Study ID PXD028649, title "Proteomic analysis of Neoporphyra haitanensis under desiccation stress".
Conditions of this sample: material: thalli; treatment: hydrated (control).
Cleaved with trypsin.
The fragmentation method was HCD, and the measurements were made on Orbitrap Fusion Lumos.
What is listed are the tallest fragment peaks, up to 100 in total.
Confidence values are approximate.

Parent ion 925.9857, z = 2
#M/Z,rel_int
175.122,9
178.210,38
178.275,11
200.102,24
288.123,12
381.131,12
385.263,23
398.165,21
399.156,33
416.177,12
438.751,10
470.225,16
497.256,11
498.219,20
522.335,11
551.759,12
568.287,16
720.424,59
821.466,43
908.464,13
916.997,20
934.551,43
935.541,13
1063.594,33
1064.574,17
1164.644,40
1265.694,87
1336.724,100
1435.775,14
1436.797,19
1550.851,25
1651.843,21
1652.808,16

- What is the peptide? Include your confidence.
  #1 QATDVATTELTPTHPIR, firm

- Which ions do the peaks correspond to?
  175.12 y1, 200.10 b2, 288.12 internal ATD, 385.26 y3, 398.17 b4-H2O, 399.16 b4-NH3, 416.18 b4, 498.22 b5-NH3, 720.42 y6, 821.47 y7, 917.00 parent-H2O(2+), 934.55 y8, 1063.59 y9, 1164.64 y10, 1265.69 y11, 1336.72 y12, 1435.78 y13, 1651.84 y15